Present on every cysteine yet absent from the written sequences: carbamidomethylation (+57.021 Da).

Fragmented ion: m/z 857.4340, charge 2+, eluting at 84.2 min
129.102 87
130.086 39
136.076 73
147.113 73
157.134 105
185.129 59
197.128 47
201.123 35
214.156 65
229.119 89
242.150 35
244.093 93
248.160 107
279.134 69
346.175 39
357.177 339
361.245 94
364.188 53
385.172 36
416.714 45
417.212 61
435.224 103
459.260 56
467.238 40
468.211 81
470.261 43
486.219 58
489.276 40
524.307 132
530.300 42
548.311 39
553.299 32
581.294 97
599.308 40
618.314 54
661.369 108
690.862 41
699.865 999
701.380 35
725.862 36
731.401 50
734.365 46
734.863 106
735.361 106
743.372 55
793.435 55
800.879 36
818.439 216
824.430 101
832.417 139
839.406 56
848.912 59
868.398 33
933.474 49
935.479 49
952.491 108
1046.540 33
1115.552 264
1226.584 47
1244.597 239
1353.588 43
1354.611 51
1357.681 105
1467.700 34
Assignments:
147.113: y1 +K
248.160: y2 +T
361.245: y3 +L
524.307: y4 +Y
661.369: y5 +H
824.430: y6 +Y
952.491: y7 +Q
1115.552: y8 +Y
1244.597: y9 +E
1357.681: y10 +L
743.372: y11++ +Q
800.879: y12++ +D
229.119: b2 +LD
357.177: b3 +Q
470.261: b4 +L
599.308: b5 +E
129.102: y1-H2O
130.086: y1-NH3
1226.584: y9-H2O
734.365: y11-H2O++
734.863: y11-NH3++
581.294: b5-H2O
201.123: a2
848.912: p-NH3++
214.156: int. QL-CO
242.150: int. QL
244.093: int. DQ
486.219: int. DQLE
136.076: Imm-Y
735.361: y11-NH3++ isotope
Candidate peptides:
#1 LDQLEYQYHYLTK (confidence 0.90)
Modifications: none
Formula: C80H116N18O24
Error: +7.3 ppm
Matched intensity: 50%
Backbone bonds with an ion: 12 of 12
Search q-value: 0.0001
Organism: Saccharomyces cerevisiae
Precursor neutral mass: 1712.853 Da
Residues whose order the peaks leave open: none

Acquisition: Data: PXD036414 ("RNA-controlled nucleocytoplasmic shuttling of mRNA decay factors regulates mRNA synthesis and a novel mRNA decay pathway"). The sample comes from Saccharomyces cerevisiae. Experimental condition: treatment: anti-FLAG pull-down (bait Xrn1-FLAG); extract: SDS-PAGE in-gel tryptic digest. The protease used was trypsin. Peptides were fragmented with HCD and the spectra were recorded on Q Exactive.